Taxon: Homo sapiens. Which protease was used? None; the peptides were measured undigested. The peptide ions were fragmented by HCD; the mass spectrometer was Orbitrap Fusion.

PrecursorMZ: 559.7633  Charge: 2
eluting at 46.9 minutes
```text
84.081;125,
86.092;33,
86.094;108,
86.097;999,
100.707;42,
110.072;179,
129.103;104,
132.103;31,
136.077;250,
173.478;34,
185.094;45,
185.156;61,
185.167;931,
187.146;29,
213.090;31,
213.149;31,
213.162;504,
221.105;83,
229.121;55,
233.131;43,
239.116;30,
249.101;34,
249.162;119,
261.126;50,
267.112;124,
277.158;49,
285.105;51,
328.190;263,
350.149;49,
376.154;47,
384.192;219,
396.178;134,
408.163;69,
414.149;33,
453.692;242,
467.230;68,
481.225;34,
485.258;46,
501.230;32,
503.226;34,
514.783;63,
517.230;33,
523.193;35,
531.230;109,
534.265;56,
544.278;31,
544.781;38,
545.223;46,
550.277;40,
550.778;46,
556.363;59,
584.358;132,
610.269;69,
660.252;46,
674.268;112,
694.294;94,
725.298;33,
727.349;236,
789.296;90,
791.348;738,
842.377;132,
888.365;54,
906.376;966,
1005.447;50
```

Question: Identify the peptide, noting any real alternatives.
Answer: LVDPYM[Oxidation]HEV
Certainty: 99%

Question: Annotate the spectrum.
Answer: imm. L/I at 86.097; imm. H at 110.072; imm. Y at 136.077; int. DP-CO at 185.094; a(2) at 185.167; int. DP at 213.090; b(2) at 213.162; y(2)-H2O at 229.121; int. PY-CO at 233.131; int. HE-CO at 239.116; int. HE-H2O at 249.101; int. PY at 261.126; int. HE at 267.112; int. M[Oxidation]H at 285.105; b(3) at 328.190; int. DPY at 376.154; y(3) at 384.192; y(6)²⁺ at 396.178; int. PYM[Oxidation] at 408.163; int. M[Oxidation]HE at 414.149; y(7)²⁺ at 453.692; y(4)-CH4SO at 467.230; b(8)²⁺ at 501.230; y(8)²⁺ at 503.226; int. DPYM[Oxidation] at 523.193; y(4) at 531.230; int. PYM[Oxidation]H at 545.223; int. PYM[Oxidation]HE at 674.268; y(5) at 694.294; y(6)-CH4SO at 727.349; y(6) at 791.348; y(7)-CH4SO at 842.377; y(7)-H2O at 888.365; y(7) at 906.376; y(8) at 1005.447

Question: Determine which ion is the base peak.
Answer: mz=86.097; ion=imm. L/I; description=the immonium ion of leucine or isoleucine

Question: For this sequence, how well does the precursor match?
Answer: Calculated m/z 559.7630 implies an error of +0.6 ppm.

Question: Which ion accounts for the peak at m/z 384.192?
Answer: For m/z 384.192, the assignment is y(3): the last 3 residues (HEV), charge 1+.

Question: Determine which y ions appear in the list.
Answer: y3, y4, y5, y6, y7 and y8.